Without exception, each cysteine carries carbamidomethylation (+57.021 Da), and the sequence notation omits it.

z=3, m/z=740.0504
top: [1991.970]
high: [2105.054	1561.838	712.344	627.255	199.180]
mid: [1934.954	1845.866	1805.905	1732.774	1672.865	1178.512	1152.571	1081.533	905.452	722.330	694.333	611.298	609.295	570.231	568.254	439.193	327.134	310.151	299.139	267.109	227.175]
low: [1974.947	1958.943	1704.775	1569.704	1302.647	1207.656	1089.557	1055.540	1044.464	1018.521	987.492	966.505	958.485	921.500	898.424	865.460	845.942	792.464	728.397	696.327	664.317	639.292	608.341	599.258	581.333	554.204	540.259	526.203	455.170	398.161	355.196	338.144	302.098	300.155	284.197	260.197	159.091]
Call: LLGEDEPEKLQTHFSAYIK [99%]
Chemical formula: C101H156N24O32 | Calculated monoisotopic mass: 2217.1317 Da | Precursor error: -1.1 ppm | Explained intensity: 48% | Cleavages seen: 12 of 18 | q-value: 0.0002 | Neutral mass: 2217.129 Da | Residues whose order the peaks leave open: P7-K9, L10-Q11, S15-Y17, I18-K19
Identified fragments:
ion	m/z
a2	199.180
b2	227.175
y2	260.197
b3	284.197
int LGE	300.155
int GED	302.098
int PEK	355.196
y5	581.333
b6-18	639.292
y6	728.397
y14^2	845.942
y7	865.460
y8	966.505
y17-18^2	987.492
y10	1207.656
y13	1561.838
y14-18	1672.865
y15	1805.905
y16	1934.954
b17	1958.943
y17-17	1974.947
y17	1991.970
y18	2105.054

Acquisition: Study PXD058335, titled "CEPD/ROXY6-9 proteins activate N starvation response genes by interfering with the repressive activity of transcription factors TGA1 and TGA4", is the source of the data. The analysed material came from Arabidopsis thaliana. The sample: strain: Col-0; material: root; treatment: biotin 150 µM, 1 h; extract: streptavidin pull-down of biotinylated proteins. Proteolytic enzyme: trypsin. Instrument | Q Exactive HF. Peaks come from MaxQuant's processed lists, in which most multiply charged fragments are given as 1+.